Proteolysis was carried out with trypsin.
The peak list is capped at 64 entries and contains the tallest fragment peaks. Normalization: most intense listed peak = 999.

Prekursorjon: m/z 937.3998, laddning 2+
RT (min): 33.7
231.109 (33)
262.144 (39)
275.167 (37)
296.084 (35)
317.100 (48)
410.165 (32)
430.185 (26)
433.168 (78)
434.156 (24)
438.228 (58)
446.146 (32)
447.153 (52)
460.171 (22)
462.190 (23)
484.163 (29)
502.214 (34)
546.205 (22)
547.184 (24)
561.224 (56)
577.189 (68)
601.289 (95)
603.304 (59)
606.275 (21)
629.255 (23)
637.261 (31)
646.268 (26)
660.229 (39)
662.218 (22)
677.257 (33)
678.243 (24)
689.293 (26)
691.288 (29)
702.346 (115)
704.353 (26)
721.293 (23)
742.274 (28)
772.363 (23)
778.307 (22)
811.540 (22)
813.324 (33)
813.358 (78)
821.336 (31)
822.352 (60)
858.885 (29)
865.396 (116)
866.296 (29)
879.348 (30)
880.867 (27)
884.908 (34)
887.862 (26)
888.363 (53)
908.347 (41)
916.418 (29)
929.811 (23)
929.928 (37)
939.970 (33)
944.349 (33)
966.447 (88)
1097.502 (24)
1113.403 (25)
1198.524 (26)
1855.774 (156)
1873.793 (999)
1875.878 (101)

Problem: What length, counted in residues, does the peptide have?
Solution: Residues: 15.

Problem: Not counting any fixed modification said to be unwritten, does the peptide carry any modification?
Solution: No modifications to list.

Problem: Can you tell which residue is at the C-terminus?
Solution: K, that is, lysine.

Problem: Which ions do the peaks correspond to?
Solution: b2 = 231.109, y2 = 275.167, b4 = 433.168, y3 = 438.228, SDQD internal = 446.146, b5 = 561.224, y4 = 601.289, y5 = 702.346, y13-H2O(2+) = 813.324, y13(2+) = 822.352, y6 = 865.396, y14-NH3(2+) = 879.348, y14(2+) = 887.862, y14(2+) isotope = 888.363, b8 = 908.347, y7 = 966.447, y9 = 1198.524

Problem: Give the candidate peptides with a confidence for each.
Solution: {"VMSDQDTMTYTYYQK": "firm"}